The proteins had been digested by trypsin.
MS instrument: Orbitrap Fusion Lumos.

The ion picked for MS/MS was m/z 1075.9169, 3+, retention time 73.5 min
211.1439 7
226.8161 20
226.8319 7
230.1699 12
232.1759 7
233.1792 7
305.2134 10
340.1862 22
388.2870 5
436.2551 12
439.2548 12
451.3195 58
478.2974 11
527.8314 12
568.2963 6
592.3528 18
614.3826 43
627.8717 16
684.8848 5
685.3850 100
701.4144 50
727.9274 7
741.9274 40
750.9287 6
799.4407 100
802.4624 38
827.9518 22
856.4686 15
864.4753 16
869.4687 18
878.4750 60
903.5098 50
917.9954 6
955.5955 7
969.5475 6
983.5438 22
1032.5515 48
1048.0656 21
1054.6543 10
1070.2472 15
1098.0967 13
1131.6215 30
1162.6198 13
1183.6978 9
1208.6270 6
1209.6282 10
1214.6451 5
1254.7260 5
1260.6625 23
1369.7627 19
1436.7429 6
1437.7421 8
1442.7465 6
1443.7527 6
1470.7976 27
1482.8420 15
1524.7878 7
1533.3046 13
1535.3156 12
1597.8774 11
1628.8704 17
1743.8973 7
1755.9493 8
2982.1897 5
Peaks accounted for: 451.3195 (y1), 614.3826 (y2), 701.4144 (y3), 802.4624 (y4), 903.5098 (y5), 1032.5515 (y6), 1131.6215 (y7), 1260.6625 (y8), 1470.7976 (y10), 1628.8704 (y12), 1743.8973 (y13), 436.2551 (b1), 955.5955 (b3), 478.2974 (b3^2+), 1054.6543 (b4), 527.8314 (b4^2+), 1183.6978 (b5), 592.3528 (b5^2+), 1254.7260 (b6), 627.8717 (b6^2+), 1369.7627 (b7), 685.3850 (b7^2+), 1482.8420 (b8), 741.9274 (b8^2+), 1597.8774 (b9), 799.4407 (b9^2+), 827.9518 (b10^2+), 1755.9493 (b11), 878.4750 (b11^2+), 983.5438 (b13^2+), 1048.0656 (b14^2+), 869.4687 (b11-H2O^2+), 917.9954 (b12-H2O^2+), 1070.2472 (parent-NH3^3+), 211.1439 (internal PI), 340.1862 (internal PIE), 439.2548 (internal PIEV), 568.2963 (internal PIEVE), 305.2134 (intact tag)
Suggested sequence: (tmtpro)-MSK(tmtpro)VEADLN(deam)GTPIEVETTSYK(tmtpro), 0.99
Monoisotopic mass: 3224.7308 Da; Precursor error: -0.6 ppm; Share of listed intensity explained: 82%; Source protein: Major outer membrane protein (Bd0427, Q6MQN4); Protein positions: 213-233; Species: Bdellovibrio bacteriovorus; Order taken from the database: S2-K3, P12-I13